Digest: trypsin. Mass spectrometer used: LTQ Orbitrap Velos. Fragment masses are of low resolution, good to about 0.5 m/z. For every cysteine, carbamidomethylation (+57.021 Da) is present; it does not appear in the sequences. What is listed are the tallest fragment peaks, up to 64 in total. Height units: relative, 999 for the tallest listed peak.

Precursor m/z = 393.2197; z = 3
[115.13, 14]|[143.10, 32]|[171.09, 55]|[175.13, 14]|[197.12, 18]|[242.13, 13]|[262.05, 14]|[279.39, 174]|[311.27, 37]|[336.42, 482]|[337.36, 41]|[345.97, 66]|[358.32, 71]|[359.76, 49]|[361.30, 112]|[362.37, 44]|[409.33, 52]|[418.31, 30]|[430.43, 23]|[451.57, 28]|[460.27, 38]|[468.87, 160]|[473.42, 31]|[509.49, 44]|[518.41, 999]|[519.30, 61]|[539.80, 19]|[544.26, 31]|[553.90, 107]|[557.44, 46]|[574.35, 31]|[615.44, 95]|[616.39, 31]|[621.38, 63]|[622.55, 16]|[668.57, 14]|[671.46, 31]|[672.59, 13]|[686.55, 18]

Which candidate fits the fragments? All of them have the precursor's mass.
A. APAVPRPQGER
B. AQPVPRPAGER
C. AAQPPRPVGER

AAQPPRPVGER, option C.

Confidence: 99%
Peak labels: y9++ = 518.41, y5++ = 279.39, y3+ = 361.30, y10++ = 553.90, b6+ = 621.38, b8++ = 409.33, b7++ = 359.76, y5+ = 557.44, y4+ = 460.27, b6++ = 311.27, b2+ = 143.10, b6+ isotope = 622.55, y1+ = 175.13